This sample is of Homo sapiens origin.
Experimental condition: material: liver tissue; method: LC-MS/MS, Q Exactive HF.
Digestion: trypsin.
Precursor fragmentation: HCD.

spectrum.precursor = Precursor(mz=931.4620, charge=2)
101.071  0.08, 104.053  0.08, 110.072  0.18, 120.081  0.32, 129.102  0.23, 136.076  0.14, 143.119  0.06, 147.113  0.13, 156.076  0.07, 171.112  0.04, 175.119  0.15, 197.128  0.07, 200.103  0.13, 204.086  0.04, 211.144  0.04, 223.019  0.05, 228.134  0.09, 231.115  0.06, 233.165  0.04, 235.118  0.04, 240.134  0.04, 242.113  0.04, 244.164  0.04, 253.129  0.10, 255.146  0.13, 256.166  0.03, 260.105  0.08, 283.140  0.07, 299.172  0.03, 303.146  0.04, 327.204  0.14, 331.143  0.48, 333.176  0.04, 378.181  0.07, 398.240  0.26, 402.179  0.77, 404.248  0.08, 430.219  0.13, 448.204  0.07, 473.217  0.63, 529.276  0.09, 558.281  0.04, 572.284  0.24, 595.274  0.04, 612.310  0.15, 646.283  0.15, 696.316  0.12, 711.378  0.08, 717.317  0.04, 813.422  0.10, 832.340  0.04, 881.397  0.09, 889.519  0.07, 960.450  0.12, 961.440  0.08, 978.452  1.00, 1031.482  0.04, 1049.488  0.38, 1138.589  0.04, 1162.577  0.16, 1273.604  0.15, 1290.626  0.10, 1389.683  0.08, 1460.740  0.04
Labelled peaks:
- 147.113: y1 +K
- 333.176: y3 +GE
- 448.204: y4 +D
- 595.274: y5 +F
- 696.316: y6 +T
- 881.397: y8 +GQ
- 978.452: y9 +P
- 1049.488: y10 +A
- 1162.577: y11 +L
- 1290.626: y12 +Q
- 1389.683: y13 +V
- 1460.740: y14 +A
- 200.103: b2 +[Carbamyl]-VG
- 331.143: b3 +M
- 402.179: b4 +A
- 473.217: b5 +A
- 572.284: b6 +V
- 813.422: b8 +QL
- 129.102: y1-H2O
- 960.450: y9-H2O
- 961.440: y9-NH3
- 1031.482: y10-H2O
- 1273.604: y12-NH3
- 303.146: a3
- 143.119: internal AV-CO
- 171.112: internal AV
- 228.134: internal VQ
- 260.105: internal GMA
- 283.140: internal PGQ
- 299.172: internal AVQ
- 646.283: internal PGQTFD
- 101.071: Q immonium
- 104.053: M immonium
- 120.081: F immonium
Top hit: [Carbamyl]-VGMAAVQLAPGQTFDGEK
Confidence in the match: very high, 99%
Molecular formula: C80H128N22O27S
Precursor mass error: +2.9 ppm
Organism: Homo sapiens